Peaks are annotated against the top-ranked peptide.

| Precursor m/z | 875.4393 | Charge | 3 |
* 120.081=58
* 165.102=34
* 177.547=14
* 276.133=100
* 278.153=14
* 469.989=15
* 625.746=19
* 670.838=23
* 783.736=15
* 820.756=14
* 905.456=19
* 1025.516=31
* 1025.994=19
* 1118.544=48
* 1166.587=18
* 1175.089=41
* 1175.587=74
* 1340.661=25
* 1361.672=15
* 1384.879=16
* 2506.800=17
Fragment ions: y2 +MK 278.153, y18(2+) 1025.516, y20(2+) +GE 1118.544, y21(2+) +L 1175.089, b2 +FQ 276.133, imm(F) 120.081, y21(2+) iso1 1175.587
Assignment: FQLGEGIEKKQENFAEEVAAQMK, 0.60; or other, 0.40
Neutral mass: 2623.296 Da

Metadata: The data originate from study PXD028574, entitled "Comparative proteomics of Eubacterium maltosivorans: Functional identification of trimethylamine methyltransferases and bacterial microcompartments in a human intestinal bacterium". The analysed material came from Eubacterium maltosivorans. Sample conditions: material: cells; medium: basal medium with 2.5 g/L peptone and 2.5 g/L yeast extract; time: late exponential phase. Proteins were proteolysed with trypsin. MS/MS on Orbitrap Exploris 480, fragmentation by HCD.